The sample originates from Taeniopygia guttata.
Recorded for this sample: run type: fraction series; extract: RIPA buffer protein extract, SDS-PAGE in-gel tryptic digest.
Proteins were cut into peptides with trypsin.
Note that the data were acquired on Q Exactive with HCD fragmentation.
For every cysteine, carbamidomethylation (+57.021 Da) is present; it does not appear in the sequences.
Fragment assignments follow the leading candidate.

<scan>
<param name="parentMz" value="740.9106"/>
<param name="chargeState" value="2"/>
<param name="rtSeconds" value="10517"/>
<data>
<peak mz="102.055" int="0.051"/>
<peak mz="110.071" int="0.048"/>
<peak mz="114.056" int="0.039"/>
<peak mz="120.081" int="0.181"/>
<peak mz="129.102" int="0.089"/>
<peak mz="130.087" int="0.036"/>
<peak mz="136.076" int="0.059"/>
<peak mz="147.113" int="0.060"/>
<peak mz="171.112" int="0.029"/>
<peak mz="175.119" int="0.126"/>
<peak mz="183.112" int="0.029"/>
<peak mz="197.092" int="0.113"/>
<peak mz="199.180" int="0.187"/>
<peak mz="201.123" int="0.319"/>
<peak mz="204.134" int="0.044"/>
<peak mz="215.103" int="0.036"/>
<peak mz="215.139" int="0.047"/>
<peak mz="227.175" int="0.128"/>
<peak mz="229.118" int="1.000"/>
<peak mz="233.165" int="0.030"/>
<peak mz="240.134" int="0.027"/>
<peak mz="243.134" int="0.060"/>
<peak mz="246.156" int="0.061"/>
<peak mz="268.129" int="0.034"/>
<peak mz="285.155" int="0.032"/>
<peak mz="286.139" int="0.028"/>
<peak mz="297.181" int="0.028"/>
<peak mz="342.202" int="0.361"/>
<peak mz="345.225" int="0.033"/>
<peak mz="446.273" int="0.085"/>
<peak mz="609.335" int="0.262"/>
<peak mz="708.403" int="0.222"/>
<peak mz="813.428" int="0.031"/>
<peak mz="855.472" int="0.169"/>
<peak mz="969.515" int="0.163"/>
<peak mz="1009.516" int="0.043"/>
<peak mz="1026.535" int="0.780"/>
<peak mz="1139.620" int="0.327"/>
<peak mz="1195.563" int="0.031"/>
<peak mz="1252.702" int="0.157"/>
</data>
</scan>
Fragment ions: 120.081 is immonium F, 136.076 is immonium Y, 171.112 is internal LG, 175.119 is y1, 199.180 is internal LL-CO, 201.123 is a2, 215.139 is internal Q[+0.9840]L-CO, 227.175 is internal LL, 229.118 is b2, 243.134 is internal Q[+0.9840]L, 246.156 is y2, 285.155 is internal LGN, 342.202 is b3, 345.225 is y3, 446.273 is y4, 609.335 is y5, 708.403 is y6, 855.472 is y7, 969.515 is y8, 1009.516 is y9-NH3, 1026.535 is y9, 1139.620 is y10, 1252.702 is y11
Proposed peptide: VQ[+0.9840]LLGNFVYTVAR
Probability correct: 98%
PTMs: deamidation on Q2; Chemical formula: C69H109N17O19; Mass error: -1.3 ppm; Explained intensity: 87%; Bonds covered: 11 of 12; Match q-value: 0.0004; Source protein: Albumin (LOC751979, A0A674HGM4); Position in protein: 160-172; Taxon: Taeniopygia guttata; Observed mass: 1479.807 Da